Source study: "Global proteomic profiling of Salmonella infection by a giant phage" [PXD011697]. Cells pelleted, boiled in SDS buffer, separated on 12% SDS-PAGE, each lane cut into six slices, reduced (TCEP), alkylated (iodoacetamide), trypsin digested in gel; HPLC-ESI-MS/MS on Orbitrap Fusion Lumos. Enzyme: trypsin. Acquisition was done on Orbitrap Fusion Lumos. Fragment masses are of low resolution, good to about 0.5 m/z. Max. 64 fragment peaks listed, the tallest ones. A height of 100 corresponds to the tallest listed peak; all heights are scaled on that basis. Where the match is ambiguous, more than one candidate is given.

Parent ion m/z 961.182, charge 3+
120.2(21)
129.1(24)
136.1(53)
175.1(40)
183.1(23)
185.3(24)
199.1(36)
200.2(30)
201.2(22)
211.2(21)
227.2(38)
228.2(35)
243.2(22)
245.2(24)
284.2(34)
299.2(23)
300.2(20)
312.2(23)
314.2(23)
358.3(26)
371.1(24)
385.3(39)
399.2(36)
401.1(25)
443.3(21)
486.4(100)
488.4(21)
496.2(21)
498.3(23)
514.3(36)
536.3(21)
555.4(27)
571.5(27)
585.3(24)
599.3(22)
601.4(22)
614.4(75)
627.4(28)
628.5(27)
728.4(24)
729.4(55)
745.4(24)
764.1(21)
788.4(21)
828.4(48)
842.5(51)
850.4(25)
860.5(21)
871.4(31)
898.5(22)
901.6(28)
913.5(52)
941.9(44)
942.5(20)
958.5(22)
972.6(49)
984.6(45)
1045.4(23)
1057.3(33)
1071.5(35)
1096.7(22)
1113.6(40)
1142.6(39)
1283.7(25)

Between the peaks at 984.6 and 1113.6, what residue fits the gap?
The spacing of 129.0 matches glutamate (E), whose residue mass is 129.0.

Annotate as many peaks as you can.
120.2 → imm. F
175.1 → y1
183.1 → a2
211.2 → b2
358.3 → b3
486.4 → y4
536.3 → b10(2+)
614.4 → y5
729.4 → y6
788.4 → b7
828.4 → b16(2+)
842.5 → y7
901.6 → b8
913.5 → y8
972.6 → b9
984.6 → y9
1071.5 → b10
1113.6 → y10
1142.6 → b11
1283.7 → y12

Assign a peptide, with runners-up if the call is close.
{"LPFISDDLAVAISQQGLEAALDQPLTR": "near certain, 99%"}

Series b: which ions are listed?
b2, b3, b7, b8, b9, b10, b11 and b16.

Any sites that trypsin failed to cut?
It has none.

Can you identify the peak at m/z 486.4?
At m/z 486.4 the ion is y4, which denotes the last 4 residues (PLTR), charge 1+.